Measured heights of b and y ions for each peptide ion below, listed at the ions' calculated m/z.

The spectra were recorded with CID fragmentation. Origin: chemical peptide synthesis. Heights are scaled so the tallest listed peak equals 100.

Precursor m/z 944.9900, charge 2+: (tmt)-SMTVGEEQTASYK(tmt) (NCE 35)
#1 317.202: 9 (b1)
#2 376.276: 24 (y1)
#3 448.243: 21 (b2)
#4 539.339: 5 (y2)
#5 549.290: 23 (b3)
#6 626.371: 32 (y3)
#7 648.359: 22 (b4)
#8 697.408: 38 (y4)
#9 721.372: 6 (y11 2+)
#10 786.892: 17 (y12 2+)
#11 798.456: 26 (y5)
#12 834.423: 49 (b6)
#13 926.514: 100 (y6)
#14 963.465: 34 (b7)
#15 1055.557: 27 (y7)
#16 1091.524: 15 (b8)
#17 1184.600: 5 (y8)
#18 1192.572: 7 (b9)
#19 1241.621: 77 (y9)
#20 1263.609: 5 (b10)
#21 1340.690: 17 (y10)
#22 1441.737: 7 (y11)
#23 1572.778: 6 (y12)

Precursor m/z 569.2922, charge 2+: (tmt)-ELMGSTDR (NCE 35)
#1 175.119: 24 (y1)
#2 268.127: 1 (y5 2+)
#3 290.146: 3 (y2)
#4 359.213: 25 (b1)
#5 390.189: 2 (y7 2+)
#6 391.194: 3 (y3)
#7 472.297: 23 (b2)
#8 478.226: 3 (y4)
#9 535.247: 15 (y5)
#10 603.337: 24 (b3)
#11 660.359: 20 (b4)
#12 666.288: 16 (y6)
#13 747.391: 18 (b5)
#14 779.372: 30 (y7)
#15 848.439: 10 (b6)
#16 963.465: 100 (b7)

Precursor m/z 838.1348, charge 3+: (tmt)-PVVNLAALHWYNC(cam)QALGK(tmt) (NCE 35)
#1 376.276: 80 (y1)
#2 433.297: 60 (y2)
#3 546.381: 60 (y3)
#4 572.856: 100 (b9 2+)
#5 617.418: 40 (y4)
#6 639.403: 20 (b4)
#7 665.895: 100 (b10 2+)
#8 745.477: 60 (y5)
#9 747.427: 80 (b11 2+)
#10 752.487: 40 (b5)
#11 753.380: 80 (y10 2+)
#12 804.448: 100 (b12 2+)
#13 809.922: 60 (y11 2+)
#14 823.524: 100 (b6)
#15 884.464: 40 (b13 2+)
#16 894.561: 80 (b7)
#17 905.508: 40 (y6)
#18 948.493: 60 (b14 2+)
#19 984.012: 80 (b15 2+)
#20 1007.645: 100 (b8)
#21 1019.551: 60 (y7)
#22 1040.554: 40 (b16 2+)
#23 1069.064: 40 (b17 2+)
#24 1144.704: 60 (b9)
#25 1182.614: 60 (y8)
#26 1368.693: 40 (y9)

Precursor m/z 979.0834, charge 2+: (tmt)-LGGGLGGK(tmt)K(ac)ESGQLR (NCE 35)
#1 288.203: 3 (y2)
#2 343.254: 22 (b1)
#3 400.276: 18 (b2)
#4 416.262: 3 (y3)
#5 430.235: 4 (y7 2+)
#6 457.297: 15 (b3)
#7 473.283: 19 (y4)
#8 514.319: 35 (b4)
#9 549.855: 2 (b8 2+)
#10 560.315: 100 (y5)
#11 608.864: 3 (y8 2+)
#12 627.403: 33 (b5)
#13 634.908: 8 (b9 2+)
#14 637.375: 10 (y9 2+)
#15 665.886: 15 (y10 2+)
#16 684.424: 21 (b6)
#17 689.358: 29 (y6)
#18 699.429: 34 (b10 2+)
#19 722.428: 16 (y11 2+)
#20 741.446: 13 (b7)
#21 742.945: 19 (b11 2+)
#22 750.938: 24 (y12 2+)
#23 771.456: 67 (b12 2+)
#24 779.449: 23 (y13 2+)
#25 807.960: 88 (y14 2+)
#26 835.486: 71 (b13 2+)
#27 859.463: 36 (y7)
#28 892.028: 80 (b14 2+)
#29 1098.703: 28 (b8)
#30 1216.721: 13 (y8)
#31 1268.809: 30 (b9)
#32 1273.743: 24 (y9)
#33 1330.764: 74 (y10)
#34 1397.852: 81 (b10)
#35 1443.848: 11 (y11)
#36 1484.884: 7 (b11)
#37 1500.870: 16 (y12)
#38 1541.905: 16 (b12)
#39 1557.891: 18 (y13)
#40 1614.912: 61 (y14)
#41 1669.964: 15 (b13)
#42 1783.048: 39 (b14)

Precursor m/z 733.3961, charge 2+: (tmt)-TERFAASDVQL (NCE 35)
#1 260.160: 1 (y2)
#2 331.218: 1 (b1)
#3 417.737: 2 (b5 2+)
#4 453.256: 2 (b6 2+)
#5 460.260: 4 (b2)
#6 474.256: 1 (y4)
#7 496.772: 2 (b7 2+)
#8 554.285: 94 (b8 2+)
#9 561.288: 2 (y5)
#10 603.819: 24 (b9 2+)
#11 616.362: 3 (b3)
#12 632.325: 1 (y6)
#13 667.849: 100 (b10 2+)
#14 703.362: 4 (y7)
#15 763.430: 2 (b4)
#16 834.467: 4 (b5)
#17 905.504: 4 (b6)
#18 992.536: 11 (b7)
#19 1006.532: 4 (y9)
#20 1107.563: 10 (b8)
#21 1135.574: 1 (y10)
#22 1206.632: 12 (b9)

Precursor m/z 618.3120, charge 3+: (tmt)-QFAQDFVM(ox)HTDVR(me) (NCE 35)
#1 189.135: 3 (y1)
#2 288.203: 34 (y2)
#3 321.172: 2 (y5 2+)
#4 358.229: 2 (b1)
#5 394.690: 2 (y6 2+)
#6 403.230: 2 (y3)
#7 444.224: 2 (y7 2+)
#8 504.278: 5 (y4)
#9 505.297: 5 (b2)
#10 517.758: 4 (y8 2+)
#11 576.334: 100 (b3)
#12 639.301: 1 (y10 2+)
#13 641.337: 5 (y5)
#14 674.819: 1 (y11 2+)
#15 675.329: 4 (b9 2+)
#16 704.393: 2 (b4)
#17 725.853: 2 (b10 2+)
#18 748.354: 3 (y12 2+)
#19 783.366: 84 (b11 2+)
#20 788.372: 5 (y6)
#21 819.420: 13 (b5)
#22 832.901: 4 (b12 2+)
#23 887.440: 2 (y7)
#24 966.488: 6 (b6)
#25 1065.557: 4 (b7)
#26 1212.592: 2 (b8)